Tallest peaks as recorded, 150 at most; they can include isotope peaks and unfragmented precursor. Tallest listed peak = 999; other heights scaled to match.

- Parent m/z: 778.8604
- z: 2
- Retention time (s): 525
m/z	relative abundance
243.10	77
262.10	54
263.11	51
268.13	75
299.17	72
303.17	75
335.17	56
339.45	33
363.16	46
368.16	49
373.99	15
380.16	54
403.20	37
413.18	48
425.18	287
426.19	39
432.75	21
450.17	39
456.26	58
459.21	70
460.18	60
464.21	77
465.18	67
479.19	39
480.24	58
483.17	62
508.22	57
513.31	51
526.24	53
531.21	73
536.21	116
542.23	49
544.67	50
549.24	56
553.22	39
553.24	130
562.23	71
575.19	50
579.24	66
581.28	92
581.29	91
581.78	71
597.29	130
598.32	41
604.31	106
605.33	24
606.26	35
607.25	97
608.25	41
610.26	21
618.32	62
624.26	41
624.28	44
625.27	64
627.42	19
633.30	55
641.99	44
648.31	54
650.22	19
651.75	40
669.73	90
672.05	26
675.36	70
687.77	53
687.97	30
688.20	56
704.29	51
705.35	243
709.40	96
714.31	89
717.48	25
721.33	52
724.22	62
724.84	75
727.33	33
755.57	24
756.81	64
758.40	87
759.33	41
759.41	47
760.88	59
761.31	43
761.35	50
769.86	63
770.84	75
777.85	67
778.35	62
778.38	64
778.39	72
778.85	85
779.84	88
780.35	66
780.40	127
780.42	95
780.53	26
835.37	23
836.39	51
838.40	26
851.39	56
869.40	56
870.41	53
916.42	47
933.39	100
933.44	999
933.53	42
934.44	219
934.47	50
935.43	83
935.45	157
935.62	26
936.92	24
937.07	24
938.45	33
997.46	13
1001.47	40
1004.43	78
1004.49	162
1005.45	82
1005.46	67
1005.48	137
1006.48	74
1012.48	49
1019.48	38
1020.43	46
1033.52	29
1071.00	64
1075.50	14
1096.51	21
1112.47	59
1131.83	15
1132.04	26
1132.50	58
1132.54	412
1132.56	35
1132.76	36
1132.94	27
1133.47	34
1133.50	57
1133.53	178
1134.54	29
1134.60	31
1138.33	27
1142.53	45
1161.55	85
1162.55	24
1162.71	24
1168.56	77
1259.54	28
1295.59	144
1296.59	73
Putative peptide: NFYGAAPMTAETQR, probability 0.99
Modifications: none
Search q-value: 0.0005
From protein: Long-chain-fatty-acid--CoA ligase ACSBG1 (Acsbg1, Q99PU5)
Protein positions: 445-458
Taxon: Mus musculus
Neutral mass: 1555.706 Da
Peak annotations: 303.17 is y2; 363.16 is int(YGAA); 368.16 is int(FYG); 425.18 is b3; 465.18 is b4-NH3; 536.21 is b5-NH3; 553.24 is b5; 604.31 is y5; 606.26 is b6-H2O; 607.25 is b6-NH3; 608.25 is b6-NH3 M+1; 624.28 is b6; 648.31 is y12^2+; 704.29 is b7-NH3; 705.35 is y6; 721.33 is b7; 769.86 is precursor-H2O^2+; 836.39 is y7; 916.42 is y8-NH3; 933.44 is y8; 934.44 is y8 M+1; 935.43 is b9-H2O; 935.45 is y8 M+2; 1004.49 is y9; 1005.48 is y9 M+1; 1006.48 is y9 M+2; 1075.50 is y10; 1132.54 is y11; 1295.59 is y12; 1296.59 is y12 M+1

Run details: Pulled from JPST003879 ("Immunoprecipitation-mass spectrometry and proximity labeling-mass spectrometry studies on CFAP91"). The biological source of the sample is Mus musculus. Sample conditions: method: nanoLC-MS/MS, timsTOF Pro. Peptides were generated by digestion with trypsin.